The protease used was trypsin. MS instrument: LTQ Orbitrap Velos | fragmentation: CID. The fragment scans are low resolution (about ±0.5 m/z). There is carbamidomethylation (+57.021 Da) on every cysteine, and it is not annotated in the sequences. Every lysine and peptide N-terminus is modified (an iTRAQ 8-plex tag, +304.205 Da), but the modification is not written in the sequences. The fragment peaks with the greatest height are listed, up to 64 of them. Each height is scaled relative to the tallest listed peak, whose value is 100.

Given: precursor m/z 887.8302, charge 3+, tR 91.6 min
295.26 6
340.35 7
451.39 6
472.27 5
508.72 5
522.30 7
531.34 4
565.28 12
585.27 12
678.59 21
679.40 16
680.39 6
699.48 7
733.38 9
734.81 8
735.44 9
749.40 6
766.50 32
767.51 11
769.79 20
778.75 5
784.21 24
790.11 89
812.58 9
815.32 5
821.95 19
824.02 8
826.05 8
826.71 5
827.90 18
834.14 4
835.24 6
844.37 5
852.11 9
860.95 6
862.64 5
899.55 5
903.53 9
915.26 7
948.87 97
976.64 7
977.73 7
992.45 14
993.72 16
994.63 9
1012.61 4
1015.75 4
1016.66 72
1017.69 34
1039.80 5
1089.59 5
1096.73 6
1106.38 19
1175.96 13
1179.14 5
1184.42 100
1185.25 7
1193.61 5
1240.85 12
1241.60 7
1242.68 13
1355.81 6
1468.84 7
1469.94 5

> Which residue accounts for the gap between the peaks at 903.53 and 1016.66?
The observed gap, 113.13, agrees with the residue mass of leucine or isoleucine (L/I), 113.08.

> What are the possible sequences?
IIEENIPELLSLNLSNNRLY
Assignment confidence: near certain, 99%
Other contenders: none found

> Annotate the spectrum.
295.26 (y(2)); 451.39 (y(3)); 565.28 (y(4)); 340.35 (y(5) 2+); 766.50 (y(6)); 993.72 (y(8)); 1193.61 (y(10)); 531.34 (b(2)); 903.53 (b(5)); 1016.66 (b(6)); 1242.68 (b(8)); 1355.81 (b(9)); 678.59 (b(9) 2+); 1468.84 (b(10)); 734.81 (b(10) 2+); 778.75 (b(11) 2+); 835.24 (b(12) 2+); 948.87 (b(14) 2+); 1106.38 (b(17) 2+); 1184.42 (b(18) 2+); 1240.85 (b(19) 2+); 749.40 (y(6)-NH3); 1089.59 (y(9)-NH3); 1096.73 (b(7)-NH3); 769.79 (b(11)-H2O 2+); 826.05 (b(12)-H2O 2+); 992.45 (b(15) 2+ or y(17)-H2O 2+); 767.51 (y(6) iso1); 994.63 (y(8) iso1); 1017.69 (b(6) iso1); 1469.94 (b(10) iso1)